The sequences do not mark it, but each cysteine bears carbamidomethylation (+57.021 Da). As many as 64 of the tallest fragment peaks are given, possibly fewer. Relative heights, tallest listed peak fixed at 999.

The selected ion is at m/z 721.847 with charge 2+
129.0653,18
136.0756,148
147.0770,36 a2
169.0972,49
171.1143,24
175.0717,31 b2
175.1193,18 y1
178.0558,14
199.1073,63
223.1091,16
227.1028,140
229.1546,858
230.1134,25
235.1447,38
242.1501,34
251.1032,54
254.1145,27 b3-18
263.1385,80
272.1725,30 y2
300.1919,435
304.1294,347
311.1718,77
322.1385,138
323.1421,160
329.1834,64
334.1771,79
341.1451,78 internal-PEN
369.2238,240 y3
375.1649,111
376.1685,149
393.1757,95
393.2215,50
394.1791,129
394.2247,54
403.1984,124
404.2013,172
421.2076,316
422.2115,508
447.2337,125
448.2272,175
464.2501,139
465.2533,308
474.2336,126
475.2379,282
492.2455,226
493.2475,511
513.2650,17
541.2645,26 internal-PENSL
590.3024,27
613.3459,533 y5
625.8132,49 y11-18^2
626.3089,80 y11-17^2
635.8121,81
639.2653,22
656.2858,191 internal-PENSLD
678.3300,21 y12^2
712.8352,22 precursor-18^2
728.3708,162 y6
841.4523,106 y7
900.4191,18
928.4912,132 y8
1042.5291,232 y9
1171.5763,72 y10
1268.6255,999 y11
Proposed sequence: SSPENSLDPFPPR
Confidence: almost certain, 99%
Not ruled out: none in contention
Mods: none; Calculated monoisotopic mass: 1441.6838 Da; Explained intensity: 32%; Cleavages seen: 11 of 12; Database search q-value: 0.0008; Protein match: Ataxin-2-like protein (ATXN2L, Q8WWM7); Position in protein: 558-570; Protein's organism: Homo sapiens; Observed mass: 1441.679 Da; Specificity: one end was not made by the enzyme

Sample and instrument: The analysed material came from Homo sapiens. Digestion protease: trypsin. Source instrument: LTQ Orbitrap Elite. The peak lists were processed by MaxQuant, which moves fragments of known charge to their 1+ m/z.